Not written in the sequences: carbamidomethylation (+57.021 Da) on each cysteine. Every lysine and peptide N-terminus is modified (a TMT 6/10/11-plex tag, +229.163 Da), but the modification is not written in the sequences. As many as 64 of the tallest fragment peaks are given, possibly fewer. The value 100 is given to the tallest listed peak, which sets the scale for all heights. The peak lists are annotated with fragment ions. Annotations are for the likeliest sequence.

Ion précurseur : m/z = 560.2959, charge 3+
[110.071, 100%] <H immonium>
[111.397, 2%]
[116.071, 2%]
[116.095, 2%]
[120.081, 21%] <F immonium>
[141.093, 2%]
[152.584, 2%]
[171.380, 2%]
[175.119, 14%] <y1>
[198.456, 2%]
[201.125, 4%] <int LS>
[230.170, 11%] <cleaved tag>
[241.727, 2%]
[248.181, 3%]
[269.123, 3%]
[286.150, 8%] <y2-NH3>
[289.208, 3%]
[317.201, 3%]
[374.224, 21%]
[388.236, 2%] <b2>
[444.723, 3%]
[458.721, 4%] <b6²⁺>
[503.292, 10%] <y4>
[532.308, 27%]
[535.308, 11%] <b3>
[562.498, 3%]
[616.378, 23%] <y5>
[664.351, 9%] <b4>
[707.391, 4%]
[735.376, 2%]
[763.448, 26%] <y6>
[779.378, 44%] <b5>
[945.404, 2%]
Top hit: GTFEDHFLSLQR
ID confidence: 99%
Chemical formula: C73[13C]4H116N19[15N]O22
Mass error: -1.1 ppm
Matched intensity: 76%
Cleavages seen: 8 of 11
Protein: Epidermal growth factor receptor (EGFR, P00533)
Residues: 42-53

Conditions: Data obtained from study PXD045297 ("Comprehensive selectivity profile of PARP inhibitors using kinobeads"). The sample was prepared from Homo sapiens. Kinobeads competition pull-down with PARP inhibitors (olaparib, talazoparib, niraparib) in a lysate mix of human cell lines and placenta, in a 9-point dose-response with TMT quantification. The aim is to find kinase off-targets of each inhibitor. The proteins were cleaved with trypsin.